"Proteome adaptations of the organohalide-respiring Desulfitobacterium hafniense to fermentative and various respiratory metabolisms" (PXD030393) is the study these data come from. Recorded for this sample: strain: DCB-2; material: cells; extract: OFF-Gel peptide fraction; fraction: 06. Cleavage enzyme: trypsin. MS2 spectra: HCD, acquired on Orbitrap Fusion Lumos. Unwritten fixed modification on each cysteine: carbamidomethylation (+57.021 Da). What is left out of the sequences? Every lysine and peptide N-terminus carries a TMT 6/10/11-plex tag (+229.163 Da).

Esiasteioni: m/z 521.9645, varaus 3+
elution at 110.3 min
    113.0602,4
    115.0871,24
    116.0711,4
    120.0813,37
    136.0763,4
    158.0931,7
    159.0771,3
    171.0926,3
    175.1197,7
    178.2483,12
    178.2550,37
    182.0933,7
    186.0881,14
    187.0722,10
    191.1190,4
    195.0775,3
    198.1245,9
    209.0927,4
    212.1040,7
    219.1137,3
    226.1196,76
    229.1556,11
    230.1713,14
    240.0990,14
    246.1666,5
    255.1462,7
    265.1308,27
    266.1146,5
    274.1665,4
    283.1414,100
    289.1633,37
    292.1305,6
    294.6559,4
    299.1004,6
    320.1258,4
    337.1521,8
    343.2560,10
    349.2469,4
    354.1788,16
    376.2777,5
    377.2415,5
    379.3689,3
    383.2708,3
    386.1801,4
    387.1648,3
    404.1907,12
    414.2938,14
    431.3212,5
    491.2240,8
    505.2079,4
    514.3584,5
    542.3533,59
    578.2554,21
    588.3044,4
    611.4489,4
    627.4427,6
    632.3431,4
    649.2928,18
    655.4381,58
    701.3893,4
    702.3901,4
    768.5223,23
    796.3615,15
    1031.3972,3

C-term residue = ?
Residue: arginine (R).

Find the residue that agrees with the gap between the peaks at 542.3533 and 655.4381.
gap=113.0848; residue=leucine or isoleucine (L/I); residue mass=113.0841

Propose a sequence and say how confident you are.
LAQLLFASSN[Deamidated]GGR, very high, 99%

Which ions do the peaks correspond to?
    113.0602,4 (?)
    115.0871,24 (?)
    116.0711,4 (?)
    120.0813,37 (immonium F)
    136.0763,4 (?)
    158.0931,7 (y1-NH3)
    159.0771,3 (?)
    171.0926,3 (?)
    175.1197,7 (y1)
    178.2483,12 (?)
    178.2550,37 (?)
    182.0933,7 (?)
    186.0881,14 (?)
    187.0722,10 (?)
    191.1190,4 (?)
    195.0775,3 (?)
    198.1245,9 (?)
    209.0927,4 (?)
    212.1040,7 (?)
    219.1137,3 (?)
    226.1196,76 (?)
    229.1556,11 (?)
    230.1713,14 (whole tag)
    240.0990,14 (?)
    246.1666,5 (?)
    255.1462,7 (?)
    265.1308,27 (?)
    266.1146,5 (?)
    274.1665,4 (?)
    283.1414,100 (?)
    289.1633,37 (y3)
    292.1305,6 (?)
    294.6559,4 (?)
    299.1004,6 (?)
    320.1258,4 (?)
    337.1521,8 (?)
    343.2560,10 (b1)
    349.2469,4 (?)
    354.1788,16 (?)
    376.2777,5 (?)
    377.2415,5 (?)
    379.3689,3 (?)
    383.2708,3 (?)
    386.1801,4 (y4-H2O)
    387.1648,3 (y4-NH3)
    404.1907,12 (y4)
    414.2938,14 (b2)
    431.3212,5 (?)
    491.2240,8 (y5)
    505.2079,4 (?)
    514.3584,5 (a3)
    542.3533,59 (b3)
    578.2554,21 (y6)
    588.3044,4 (?)
    611.4489,4 (?)
    627.4427,6 (a4)
    632.3431,4 (?)
    649.2928,18 (y7)
    655.4381,58 (b4)
    701.3893,4 (?)
    702.3901,4 (?)
    768.5223,23 (b5)
    796.3615,15 (y8)
    1031.3972,3 (?)